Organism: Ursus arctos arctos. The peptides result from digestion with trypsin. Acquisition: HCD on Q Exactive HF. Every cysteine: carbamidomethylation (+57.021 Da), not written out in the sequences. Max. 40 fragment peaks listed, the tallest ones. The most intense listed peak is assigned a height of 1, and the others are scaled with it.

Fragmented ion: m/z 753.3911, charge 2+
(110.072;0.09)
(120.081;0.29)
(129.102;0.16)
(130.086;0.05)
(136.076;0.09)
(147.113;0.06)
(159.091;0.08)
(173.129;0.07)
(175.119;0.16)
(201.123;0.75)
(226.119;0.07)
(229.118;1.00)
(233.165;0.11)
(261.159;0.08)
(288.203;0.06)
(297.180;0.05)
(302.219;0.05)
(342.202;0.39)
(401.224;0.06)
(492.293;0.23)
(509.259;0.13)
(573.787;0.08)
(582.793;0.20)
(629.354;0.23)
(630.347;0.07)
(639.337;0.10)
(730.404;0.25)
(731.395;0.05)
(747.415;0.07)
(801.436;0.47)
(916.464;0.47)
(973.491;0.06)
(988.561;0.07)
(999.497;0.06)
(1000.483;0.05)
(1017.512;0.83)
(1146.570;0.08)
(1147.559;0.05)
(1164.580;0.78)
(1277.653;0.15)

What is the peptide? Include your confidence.
DLLFTDATHGFLR
Conf.: 99%

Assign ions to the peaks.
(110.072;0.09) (imm H)
(120.081;0.29) (imm F)
(129.102;0.16) (unassigned)
(130.086;0.05) (unassigned)
(136.076;0.09) (unassigned)
(147.113;0.06) (unassigned)
(159.091;0.08) (unassigned)
(173.129;0.07) (unassigned)
(175.119;0.16) (y1+)
(201.123;0.75) (a2+)
(226.119;0.07) (unassigned)
(229.118;1.00) (b2+)
(233.165;0.11) (int LF-CO)
(261.159;0.08) (int LF)
(288.203;0.06) (y2+)
(297.180;0.05) (unassigned)
(302.219;0.05) (unassigned)
(342.202;0.39) (b3+)
(401.224;0.06) (y7++)
(492.293;0.23) (y4+)
(509.259;0.13) (y9++)
(573.787;0.08) (y10-H2O++)
(582.793;0.20) (y10++)
(629.354;0.23) (y5+)
(630.347;0.07) (unassigned)
(639.337;0.10) (y11++)
(730.404;0.25) (y6+)
(731.395;0.05) (unassigned)
(747.415;0.07) (unassigned)
(801.436;0.47) (y7+)
(916.464;0.47) (y8+)
(973.491;0.06) (unassigned)
(988.561;0.07) (unassigned)
(999.497;0.06) (y9-H2O+)
(1000.483;0.05) (y9-NH3+)
(1017.512;0.83) (y9+)
(1146.570;0.08) (y10-H2O+)
(1147.559;0.05) (y10-NH3+)
(1164.580;0.78) (y10+)
(1277.653;0.15) (y11+)

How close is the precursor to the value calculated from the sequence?
From the calculated m/z, 753.3910, an error of +0.1 ppm follows.

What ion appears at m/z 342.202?
The ion at m/z 342.202 is b3+, corresponding to the first 3 residues (DLL), charge 1+.

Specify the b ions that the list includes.
b2 and b3.